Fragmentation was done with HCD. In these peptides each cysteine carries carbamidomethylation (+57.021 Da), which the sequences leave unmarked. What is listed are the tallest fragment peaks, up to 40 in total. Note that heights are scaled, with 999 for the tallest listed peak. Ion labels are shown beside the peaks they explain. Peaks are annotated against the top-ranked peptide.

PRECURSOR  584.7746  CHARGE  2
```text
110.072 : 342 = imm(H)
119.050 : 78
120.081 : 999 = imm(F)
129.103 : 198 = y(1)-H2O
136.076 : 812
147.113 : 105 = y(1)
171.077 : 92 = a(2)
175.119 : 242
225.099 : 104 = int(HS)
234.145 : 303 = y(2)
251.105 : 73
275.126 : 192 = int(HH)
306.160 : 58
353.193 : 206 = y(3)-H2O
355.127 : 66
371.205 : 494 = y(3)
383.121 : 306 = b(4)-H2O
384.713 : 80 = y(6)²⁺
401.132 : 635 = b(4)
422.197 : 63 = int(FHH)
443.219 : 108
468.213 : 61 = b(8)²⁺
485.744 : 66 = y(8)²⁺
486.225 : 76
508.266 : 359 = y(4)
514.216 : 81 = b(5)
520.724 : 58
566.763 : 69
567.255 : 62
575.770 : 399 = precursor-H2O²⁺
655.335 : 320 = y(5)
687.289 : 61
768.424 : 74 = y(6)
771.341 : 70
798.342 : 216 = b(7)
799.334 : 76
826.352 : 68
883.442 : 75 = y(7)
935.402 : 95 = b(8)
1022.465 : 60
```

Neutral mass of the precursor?
Take the m/z, subtract 1.00728, multiply what remains by 2, and you get 1167.535 Da.

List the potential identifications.
[Gln->pyro-Glu]-QSSDLFHHSK
Est. probability: 0.99

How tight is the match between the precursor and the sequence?
The error is +3.2 ppm relative to the theoretical m/z of 584.7727.

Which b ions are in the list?
b4, b5, b7 and b8.

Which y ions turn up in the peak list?
y1, y2, y3, y4, y5, y6, y7 and y8.